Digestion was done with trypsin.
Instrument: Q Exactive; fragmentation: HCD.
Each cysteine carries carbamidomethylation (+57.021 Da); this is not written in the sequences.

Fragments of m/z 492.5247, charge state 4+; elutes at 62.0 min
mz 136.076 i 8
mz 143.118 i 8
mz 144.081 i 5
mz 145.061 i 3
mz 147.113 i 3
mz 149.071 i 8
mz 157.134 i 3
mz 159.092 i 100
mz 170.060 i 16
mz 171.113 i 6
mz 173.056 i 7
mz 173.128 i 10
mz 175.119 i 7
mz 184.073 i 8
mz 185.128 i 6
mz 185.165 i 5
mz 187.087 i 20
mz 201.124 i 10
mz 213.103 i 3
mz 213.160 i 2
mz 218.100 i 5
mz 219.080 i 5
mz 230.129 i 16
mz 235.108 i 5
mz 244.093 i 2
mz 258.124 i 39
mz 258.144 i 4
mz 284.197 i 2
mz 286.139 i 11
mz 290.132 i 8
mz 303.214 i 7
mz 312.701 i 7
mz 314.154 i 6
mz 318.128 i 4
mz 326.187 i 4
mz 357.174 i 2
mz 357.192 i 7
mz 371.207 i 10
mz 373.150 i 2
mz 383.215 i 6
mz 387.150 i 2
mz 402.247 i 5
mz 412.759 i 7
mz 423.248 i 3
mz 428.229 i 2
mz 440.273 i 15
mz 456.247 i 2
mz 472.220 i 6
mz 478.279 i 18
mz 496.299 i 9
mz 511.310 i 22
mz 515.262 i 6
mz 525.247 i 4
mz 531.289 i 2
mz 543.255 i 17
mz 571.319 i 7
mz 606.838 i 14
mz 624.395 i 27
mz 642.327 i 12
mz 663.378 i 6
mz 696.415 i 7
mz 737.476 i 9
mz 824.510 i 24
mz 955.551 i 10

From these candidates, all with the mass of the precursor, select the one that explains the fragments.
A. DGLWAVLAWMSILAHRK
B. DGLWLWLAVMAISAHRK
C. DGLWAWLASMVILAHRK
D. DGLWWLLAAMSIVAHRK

Result: A, DGLWAVLAWMSILAHRK.

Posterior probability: 0.99
Annotated peaks:
y1 +K: 147.113
y2 +R: 303.214
y3 +H: 440.273
y4 +A: 511.310
y5 +L: 624.395
y5++: 312.701
y6 +I: 737.476
y7 +S: 824.510
y7++: 412.759
y8 +M: 955.551
y8++: 478.279
y9++ +W: 571.319
y10++ +A: 606.838
y11++ +L: 663.378
b2 +DG: 173.056
b3 +L: 286.139
b4 +W: 472.220
b5 +A: 543.255
b6 +V: 642.327
y3-NH3: 423.248
b5-H2O: 525.247
a2: 145.061
a3: 258.144
a5: 515.262
internal-GL-CO: 143.118
internal-LA-CO: 157.134
internal-GL: 171.113
internal-SI-CO: 173.128
internal-LA: 185.128
internal-VL-CO: 185.165
internal-SI: 201.124
internal-VL: 213.160
internal-MS: 219.080
internal-WA-CO: 230.129
internal-WA: 258.124
internal-AVL: 284.197
internal-WM-CO: 290.132
internal-WM: 318.128
internal-GLW: 357.192
internal-LWA: 371.207
internal-GLWA: 428.229
imm. W: 159.092